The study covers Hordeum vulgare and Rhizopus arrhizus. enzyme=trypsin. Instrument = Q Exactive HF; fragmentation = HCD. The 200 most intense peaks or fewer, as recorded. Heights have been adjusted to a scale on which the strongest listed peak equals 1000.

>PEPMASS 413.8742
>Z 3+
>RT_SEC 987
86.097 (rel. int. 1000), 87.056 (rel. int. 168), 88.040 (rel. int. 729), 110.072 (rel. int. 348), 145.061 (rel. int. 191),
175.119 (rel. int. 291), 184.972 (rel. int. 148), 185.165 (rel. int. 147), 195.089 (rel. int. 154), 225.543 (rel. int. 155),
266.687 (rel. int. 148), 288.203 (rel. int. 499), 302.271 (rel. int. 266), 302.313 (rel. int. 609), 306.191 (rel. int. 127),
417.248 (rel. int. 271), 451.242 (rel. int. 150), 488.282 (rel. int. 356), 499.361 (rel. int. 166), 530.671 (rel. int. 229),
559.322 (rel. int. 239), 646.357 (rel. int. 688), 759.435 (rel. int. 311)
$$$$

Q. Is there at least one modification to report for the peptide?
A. No, there is none to report.

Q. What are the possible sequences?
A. DGNGHISAAELR (prob. 0.99)

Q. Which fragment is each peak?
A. 86.097 is L/I immonium, 87.056 is N immonium, 88.040 is a1+, 110.072 is H immonium, 145.061 is a2+, 175.119 is y1+, 195.089 is int(GH), 288.203 is y2+, 417.248 is y3+, 488.282 is y4+, 559.322 is y5+, 646.357 is y6+, 759.435 is y7+